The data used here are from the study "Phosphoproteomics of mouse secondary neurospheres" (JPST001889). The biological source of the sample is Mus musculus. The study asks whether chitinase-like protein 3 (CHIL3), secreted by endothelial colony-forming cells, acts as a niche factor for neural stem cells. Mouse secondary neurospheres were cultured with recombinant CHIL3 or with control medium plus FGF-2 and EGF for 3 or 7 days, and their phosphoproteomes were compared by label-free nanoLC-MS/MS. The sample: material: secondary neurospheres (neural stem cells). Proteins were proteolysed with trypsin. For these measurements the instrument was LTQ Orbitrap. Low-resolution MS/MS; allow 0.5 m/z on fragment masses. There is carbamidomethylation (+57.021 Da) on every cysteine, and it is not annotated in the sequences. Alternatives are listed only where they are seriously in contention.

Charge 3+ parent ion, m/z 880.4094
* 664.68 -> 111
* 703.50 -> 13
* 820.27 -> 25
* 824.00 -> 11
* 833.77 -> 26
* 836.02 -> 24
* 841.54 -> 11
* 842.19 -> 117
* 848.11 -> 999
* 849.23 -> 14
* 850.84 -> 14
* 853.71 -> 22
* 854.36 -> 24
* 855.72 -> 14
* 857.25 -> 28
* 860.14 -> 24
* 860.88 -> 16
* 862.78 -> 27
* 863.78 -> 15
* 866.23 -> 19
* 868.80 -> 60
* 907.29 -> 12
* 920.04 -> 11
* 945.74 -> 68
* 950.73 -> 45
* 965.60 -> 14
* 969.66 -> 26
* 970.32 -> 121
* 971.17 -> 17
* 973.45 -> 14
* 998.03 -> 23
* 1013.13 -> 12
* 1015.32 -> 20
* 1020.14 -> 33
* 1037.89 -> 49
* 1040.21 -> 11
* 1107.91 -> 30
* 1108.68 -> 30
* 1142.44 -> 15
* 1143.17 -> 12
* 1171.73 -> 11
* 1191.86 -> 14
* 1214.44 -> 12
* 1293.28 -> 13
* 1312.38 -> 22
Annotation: 664.68: y12++; 820.27: y15++; 950.73: y18++; 1015.32: y19++; 1107.91: y20++; 1312.38: b11
Plausible peptides:
- TRS(+79.97)WESSSPVDRPELEAASPTTR | 0.55
- TRSWESSS(+79.97)PVDRPELEAASPTTR | 0.25
- T(+79.97)RSWESSSPVDRPELEAASPTTR | 0.05
- TRSWES(+79.97)SSPVDRPELEAASPTTR | 0.05
Too few site-determining ions to place the modification firmly.
From protein: Zinc finger C3HC-type protein 1 (Zc3hc1, Q80YV2)